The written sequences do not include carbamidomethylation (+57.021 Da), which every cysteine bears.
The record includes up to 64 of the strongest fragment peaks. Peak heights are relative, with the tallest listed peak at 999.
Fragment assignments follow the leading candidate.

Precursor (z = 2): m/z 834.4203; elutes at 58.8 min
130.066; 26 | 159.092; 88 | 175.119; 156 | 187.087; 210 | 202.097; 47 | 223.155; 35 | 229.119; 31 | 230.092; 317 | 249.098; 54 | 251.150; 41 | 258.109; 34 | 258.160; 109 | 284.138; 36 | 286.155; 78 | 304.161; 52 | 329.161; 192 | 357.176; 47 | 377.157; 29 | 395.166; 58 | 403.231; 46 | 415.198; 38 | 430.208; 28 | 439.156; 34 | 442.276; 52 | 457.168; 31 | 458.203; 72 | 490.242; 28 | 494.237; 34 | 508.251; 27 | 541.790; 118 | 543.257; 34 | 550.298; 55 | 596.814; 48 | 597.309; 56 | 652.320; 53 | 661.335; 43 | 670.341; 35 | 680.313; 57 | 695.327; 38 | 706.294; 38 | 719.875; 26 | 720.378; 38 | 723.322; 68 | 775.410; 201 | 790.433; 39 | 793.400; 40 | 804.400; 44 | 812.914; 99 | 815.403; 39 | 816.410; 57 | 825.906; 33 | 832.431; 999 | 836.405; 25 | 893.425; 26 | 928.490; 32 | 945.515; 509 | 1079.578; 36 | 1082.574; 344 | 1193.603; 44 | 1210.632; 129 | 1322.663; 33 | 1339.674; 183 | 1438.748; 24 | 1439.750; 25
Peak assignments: 175.119: y1 +R, 304.161: y2 +E, 403.231: y3 +V, 550.298: y4 +F, 775.410: y6 +PQ, 832.431: y7 +G, 945.515: y8 +L, 1082.574: y9 +H, 541.790: y9^2, 1210.632: y10 +Q, 1339.674: y11 +E, 670.341: y11^2, 1438.748: y12 +V, 719.875: y12^2, 230.092: b1 +(+43.01)-W, 329.161: b2 +V, 458.203: b3 +E, 723.322: b5 +QH, 836.405: b6 +L, 893.425: b7 +G, 661.335: y5-17, 815.403: y7-17, 928.490: y8-17, 1193.603: y10-17, 596.814: y10-18^2, 597.309: y10-17^2, 706.294: b5-17, 202.097: a1, 430.208: a3, 695.327: a5, 825.906: prec-17^2, 223.155: internal HL-28, 229.119: internal VE, 251.150: internal HL, 258.109: internal EQ, 357.176: internal VEQ, 377.157: internal EQH-18, 395.166: internal EQH, 494.237: internal VEQH, 508.251: internal EQHL, 159.092: imm W, 720.378: y12^2+i, 1439.750: y12+i
Ranking:
* (+43.01)-WVEQHLGPQFVER | 99%
Elemental formula: C76H110N22O21 | Error: +2.7 ppm | Bonds covered: 11 of 12 | From protein: 5'(3')-deoxyribonucleotidase, cytosolic type (NT5C, Q8TCD5) | Location: 115-127 | Order taken from the database: P8-Q9

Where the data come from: The material is from Homo sapiens. Sample conditions: clinical group: histologically normal; time: adult; material: monocytes; extract: basic reversed-phase peptide fractionation; method: basic reversed-phase fractionation, LTQ Orbitrap Elite; fraction: 15. The protease used was trypsin. Fragmented by HCD.